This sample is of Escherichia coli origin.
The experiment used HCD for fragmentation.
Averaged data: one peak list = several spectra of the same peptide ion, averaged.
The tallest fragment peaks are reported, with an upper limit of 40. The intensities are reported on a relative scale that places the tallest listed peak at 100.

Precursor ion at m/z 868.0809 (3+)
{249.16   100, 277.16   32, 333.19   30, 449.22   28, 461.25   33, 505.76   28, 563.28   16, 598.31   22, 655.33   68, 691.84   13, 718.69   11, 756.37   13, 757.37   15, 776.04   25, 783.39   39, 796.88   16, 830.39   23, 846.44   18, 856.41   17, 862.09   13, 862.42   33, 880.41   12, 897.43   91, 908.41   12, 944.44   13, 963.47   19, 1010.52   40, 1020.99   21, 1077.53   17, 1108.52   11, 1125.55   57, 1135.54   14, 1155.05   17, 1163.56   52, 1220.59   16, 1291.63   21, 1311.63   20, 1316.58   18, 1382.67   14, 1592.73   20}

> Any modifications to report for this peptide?
Reportable modification: yes; deamidation on N4.

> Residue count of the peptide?
It contains 23 residues.

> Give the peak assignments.
249.16: a2; 277.16: b2; 333.19: y3; 461.25: y4; 505.76: y9^2; 563.28: y10^2; 598.31: y5; 655.33: y6; 691.84: y12^2; 776.04: y21^3; 783.39: y7; 796.88: b14^2; 830.39: y22^3; 862.09: precursor-18^3; 862.42: precursor-17^3; 880.41: y8-17; 897.43: y8; 963.47: y17^2; 1010.52: y9; 1020.99: y18^2; 1077.53: y19^2; 1108.52: y10-17; 1125.55: y10; 1135.54: b20^2; 1155.05: y21-17^2; 1163.56: y21^2; 1220.59: b11; 1291.63: b12; 1311.63: y11; 1382.67: y12; 1592.73: b14

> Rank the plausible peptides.
1. LYGN[+0.9840]LDKTQADAWDINQGHQSAR 0.99